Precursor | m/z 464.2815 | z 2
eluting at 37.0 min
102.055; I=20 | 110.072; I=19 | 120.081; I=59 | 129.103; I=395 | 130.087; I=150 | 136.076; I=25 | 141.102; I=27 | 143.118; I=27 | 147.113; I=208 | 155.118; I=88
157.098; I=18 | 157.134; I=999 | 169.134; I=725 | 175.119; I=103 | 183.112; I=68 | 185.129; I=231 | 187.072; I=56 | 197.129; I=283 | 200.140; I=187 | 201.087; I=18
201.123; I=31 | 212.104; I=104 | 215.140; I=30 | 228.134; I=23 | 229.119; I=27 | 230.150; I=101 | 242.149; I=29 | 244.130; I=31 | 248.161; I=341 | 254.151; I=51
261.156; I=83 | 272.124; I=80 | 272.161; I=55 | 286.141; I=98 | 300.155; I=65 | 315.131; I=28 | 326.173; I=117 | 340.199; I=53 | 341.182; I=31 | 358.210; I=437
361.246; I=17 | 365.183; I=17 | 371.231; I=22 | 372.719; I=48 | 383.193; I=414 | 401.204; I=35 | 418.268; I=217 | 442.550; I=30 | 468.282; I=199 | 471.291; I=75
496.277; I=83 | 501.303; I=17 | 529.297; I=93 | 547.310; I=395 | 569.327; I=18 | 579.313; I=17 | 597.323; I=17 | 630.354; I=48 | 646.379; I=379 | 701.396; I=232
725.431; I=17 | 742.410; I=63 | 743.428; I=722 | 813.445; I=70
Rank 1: ALPVEGITK [99%]
Formula: C42H74N10O13
Calculated monoisotopic mass: 926.5437 Da
Precursor mass error: +5.1 ppm
Explained intensity: 72%
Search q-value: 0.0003
From protein: Flagellar filament outer layer protein FlaA (FUT82_03555, A0A0B7GZY4)
Protein positions: 127-135
Stretches of unproven order: A1-L2
Peak identities:
102.055; I=20 = imm. E | 110.072; I=19 = unknown | 120.081; I=59 = unknown | 129.103; I=395 = y1-H2O | 130.087; I=150 = y1-NH3 | 136.076; I=25 = unknown | 141.102; I=27 = unknown | 143.118; I=27 = unknown | 147.113; I=208 = y1 | 155.118; I=88 = unknown
157.098; I=18 = unknown | 157.134; I=999 = a2 | 169.134; I=725 = int(PV-CO) | 175.119; I=103 = unknown | 183.112; I=68 = unknown | 185.129; I=231 = b2 | 187.072; I=56 = int(EG) | 197.129; I=283 = int(PV) | 200.140; I=187 = unknown | 201.087; I=18 = unknown
201.123; I=31 = y4-NH3++ | 212.104; I=104 = unknown | 215.140; I=30 = int(IT) | 228.134; I=23 = unknown | 229.119; I=27 = int(VE) | 230.150; I=101 = y2-H2O | 242.149; I=29 = unknown | 244.130; I=31 = unknown | 248.161; I=341 = y2 | 254.151; I=51 = int(GIT-H2O)
261.156; I=83 = unknown | 272.124; I=80 = unknown | 272.161; I=55 = int(GIT) | 286.141; I=98 = int(VEG) | 300.155; I=65 = int(EGI) | 315.131; I=28 = unknown | 326.173; I=117 = int(PVE) | 340.199; I=53 = unknown | 341.182; I=31 = unknown | 358.210; I=437 = unknown
361.246; I=17 = y3 | 365.183; I=17 = unknown | 371.231; I=22 = unknown | 372.719; I=48 = unknown | 383.193; I=414 = int(PVEG) | 401.204; I=35 = int(EGIT) | 418.268; I=217 = y4 | 442.550; I=30 = unknown | 468.282; I=199 = unknown | 471.291; I=75 = unknown
496.277; I=83 = int(PVEGI) | 501.303; I=17 = unknown | 529.297; I=93 = y5-H2O | 547.310; I=395 = y5 | 569.327; I=18 = unknown | 579.313; I=17 = unknown | 597.323; I=17 = int(PVEGIT) | 630.354; I=48 = unknown | 646.379; I=379 = y6 | 701.396; I=232 = unknown
725.431; I=17 = unknown | 742.410; I=63 = unknown | 743.428; I=722 = y7 | 813.445; I=70 = unknown

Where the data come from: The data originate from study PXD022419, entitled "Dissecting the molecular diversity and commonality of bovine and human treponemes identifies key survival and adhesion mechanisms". Sample conditions: material: cell pellet. Protein cleavage by trypsin. Measurements were performed with Q Exactive as the instrument.